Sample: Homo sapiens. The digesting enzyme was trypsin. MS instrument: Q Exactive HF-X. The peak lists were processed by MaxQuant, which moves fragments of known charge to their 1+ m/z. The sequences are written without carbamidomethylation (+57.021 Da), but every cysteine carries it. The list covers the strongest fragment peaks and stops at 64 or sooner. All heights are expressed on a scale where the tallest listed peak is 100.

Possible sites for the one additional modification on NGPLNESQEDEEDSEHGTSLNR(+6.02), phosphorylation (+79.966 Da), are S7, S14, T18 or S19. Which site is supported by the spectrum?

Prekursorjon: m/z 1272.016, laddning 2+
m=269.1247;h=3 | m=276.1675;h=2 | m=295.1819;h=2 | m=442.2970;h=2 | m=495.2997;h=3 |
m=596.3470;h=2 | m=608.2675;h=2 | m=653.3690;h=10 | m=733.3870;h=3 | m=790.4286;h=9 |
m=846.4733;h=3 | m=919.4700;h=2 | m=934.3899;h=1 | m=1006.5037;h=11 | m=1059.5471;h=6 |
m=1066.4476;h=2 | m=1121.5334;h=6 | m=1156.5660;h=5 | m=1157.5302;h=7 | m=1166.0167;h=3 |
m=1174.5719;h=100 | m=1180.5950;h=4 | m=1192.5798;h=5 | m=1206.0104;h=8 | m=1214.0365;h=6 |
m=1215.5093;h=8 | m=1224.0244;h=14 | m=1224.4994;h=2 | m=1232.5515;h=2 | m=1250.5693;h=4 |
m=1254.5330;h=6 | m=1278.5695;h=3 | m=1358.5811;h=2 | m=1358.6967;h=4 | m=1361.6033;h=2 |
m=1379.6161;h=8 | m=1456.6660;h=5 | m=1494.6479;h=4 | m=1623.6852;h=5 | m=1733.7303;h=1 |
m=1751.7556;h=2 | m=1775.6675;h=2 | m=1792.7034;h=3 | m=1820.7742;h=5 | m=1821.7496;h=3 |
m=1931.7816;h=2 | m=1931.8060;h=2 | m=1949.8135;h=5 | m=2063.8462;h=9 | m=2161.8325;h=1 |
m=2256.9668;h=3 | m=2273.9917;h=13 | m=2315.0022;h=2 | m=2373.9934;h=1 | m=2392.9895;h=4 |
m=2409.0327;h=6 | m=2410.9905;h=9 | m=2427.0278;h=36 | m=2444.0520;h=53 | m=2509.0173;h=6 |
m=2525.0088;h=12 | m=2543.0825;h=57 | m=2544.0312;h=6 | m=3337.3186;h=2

The peptide is NGPLNES(+79.97)QEDEEDSEHGTSLNR(+6.02); the site is S7. The signal assigned to y9 at 1006.5037, y10 at 1121.5334 and y12 at 1379.6161 is compatible with S7 and not with S14. The ions y6 at 653.3690, y7 at 790.4286 and y9 at 1006.5037 fit S7 and not T18. Looking at y6 at 653.3690, y7 at 790.4286 and y9 at 1006.5037, the match is with S7, not with S19.

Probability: 0.99
Ion assignments:
295.1819,y2
495.2997,y4
596.3470,y5
653.3690,y6
790.4286,y7
919.4700,y8
1006.5037,y9
1121.5334,y10
1250.5693,y11
1379.6161,y12
1494.6479,y13
1623.6852,y14
1751.7556,y15
2161.8325,y18
269.1247,b3
1361.6033,y12-H2O
1733.7303,y15-H2O
1820.7742,y16-H3PO4
1949.8135,y17-H3PO4
2063.8462,y18-H3PO4
2273.9917,y20-H3PO4
2410.9905,y21-H2O
1166.0167,y21-H3PO4 2+
608.2675,b6-NH3
1066.4476,b10-H3PO4
1792.7034,b16-H3PO4